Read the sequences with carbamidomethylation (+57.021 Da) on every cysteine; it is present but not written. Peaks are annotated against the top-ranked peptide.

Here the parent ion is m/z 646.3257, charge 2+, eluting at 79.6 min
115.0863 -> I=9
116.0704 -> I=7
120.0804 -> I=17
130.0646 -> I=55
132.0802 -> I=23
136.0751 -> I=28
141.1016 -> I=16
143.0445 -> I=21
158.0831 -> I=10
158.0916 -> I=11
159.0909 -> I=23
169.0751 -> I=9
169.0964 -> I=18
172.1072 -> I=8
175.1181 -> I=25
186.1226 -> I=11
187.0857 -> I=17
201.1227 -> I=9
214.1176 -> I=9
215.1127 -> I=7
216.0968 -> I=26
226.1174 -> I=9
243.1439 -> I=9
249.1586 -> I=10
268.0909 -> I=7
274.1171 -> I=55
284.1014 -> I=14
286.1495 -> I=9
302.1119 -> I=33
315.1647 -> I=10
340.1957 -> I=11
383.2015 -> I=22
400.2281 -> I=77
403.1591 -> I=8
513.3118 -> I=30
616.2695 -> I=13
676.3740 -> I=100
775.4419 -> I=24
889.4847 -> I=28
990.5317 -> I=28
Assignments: 676.3740 = y6, 400.2281 = y4, 274.1171 = a2, 302.1119 = b2, 513.3118 = y5, 136.0751 = immonium Y, 889.4847 = y8, 990.5317 = y9, 216.0968 = internal TN, 175.1181 = y1, 775.4419 = y7, 159.0909 = immonium W, 383.2015 = y4-NH3, 169.0964 = internal PA, 141.1016 = internal PA-CO, 284.1014 = b2-H2O, 616.2695 = b5, 158.0916 = y1-NH3, 186.1226 = internal NV-CO, 315.1647 = internal TNV, 286.1495 = y3-NH3, 214.1176 = internal NV, 226.1174 = internal PAG, 403.1591 = b3, 215.1127 = y2-NH3
Best match: DWTNVYLPAGR
Posterior probability: 99%
Could also be: none found
PTMs: none
Formula: C59H86N16O17
Explained intensity: 74%
Bonds covered: 7 of 10
Precursor neutral mass: 1290.637 Da
Order not shown by the fragments: D1-W2, P8-G10

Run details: Sample organism: Brugia malayi. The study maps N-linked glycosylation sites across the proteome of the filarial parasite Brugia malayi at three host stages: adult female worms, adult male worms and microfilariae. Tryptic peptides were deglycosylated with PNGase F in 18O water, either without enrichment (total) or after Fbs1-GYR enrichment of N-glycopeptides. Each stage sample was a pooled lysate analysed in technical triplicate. Sample details: material: microfilariae; time: microfilariae; treatment: PNGase F deglycosylation in 18O water; extract: total tryptic peptides (no enrichment). The digest was prepared with trypsin. These are HCD spectra acquired on Q Exactive.